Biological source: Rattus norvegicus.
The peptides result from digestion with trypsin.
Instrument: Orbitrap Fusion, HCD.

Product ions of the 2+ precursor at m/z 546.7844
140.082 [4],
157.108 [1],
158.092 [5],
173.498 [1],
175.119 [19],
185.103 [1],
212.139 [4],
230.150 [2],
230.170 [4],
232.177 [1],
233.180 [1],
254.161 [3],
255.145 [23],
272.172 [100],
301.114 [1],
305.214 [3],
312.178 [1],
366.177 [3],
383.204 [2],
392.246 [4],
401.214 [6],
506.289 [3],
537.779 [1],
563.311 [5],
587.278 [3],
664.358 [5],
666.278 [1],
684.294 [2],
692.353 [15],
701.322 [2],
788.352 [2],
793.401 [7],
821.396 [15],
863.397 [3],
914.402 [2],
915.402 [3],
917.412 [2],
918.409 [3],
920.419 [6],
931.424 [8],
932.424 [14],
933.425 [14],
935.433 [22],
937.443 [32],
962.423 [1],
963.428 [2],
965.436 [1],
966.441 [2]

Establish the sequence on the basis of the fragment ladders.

Precursor: m/z 546.7844; charge: 2+; neutral mass: 1091.554 Da.

The y ions, taken from the C-terminus, build up from water plus a proton (19.018):
y1 175.119: +156.101 = R
y2 272.172: +97.053 = P
y3 401.214: +129.042 = E
y 587.278: +186.064 = perhaps W, or A + D, or E + G (order unknown)
y 701.322: +114.044 = N
From the last y ion to the intact peptide (MH+): 391.24 = S with the terminal +304.21

b ladder as read from the N-terminus, with a proton (1.007) as the base:
b1 392.246: +391.239 = S with the terminal +304.21
b2 506.289: +114.043 = N
b3 563.311: +57.022 = G
b4 692.353: +129.042 = E
b5 821.396: +129.043 = E
From: last b ion; to: whole peptide (MH+ - H2O); difference: 253.15 = perhaps P + R (order unknown)

The match is (+304.21)-SNGEEPR (calculated mass 1091.553 Da).

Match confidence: 99%
Annotated peaks: 272.172 is y2 | 255.145 is y2-NH3 | 175.119 is y1 | 692.353 is b4 | 821.396 is b5 | 793.401 is a5 | 401.214 is y3 | 664.358 is a4 | 158.092 is y1-NH3 | 563.311 is b3 | 392.246 is b1 | 305.214 is whole tag | 254.161 is y2-H2O | 506.289 is b2 | 587.278 is y5 | 684.294 is y6-NH3 | 383.204 is y3-H2O | 701.322 is y6 | 301.114 is int NGE | 537.779 is precursor-H2O 2+ | 157.108 is y1-H2O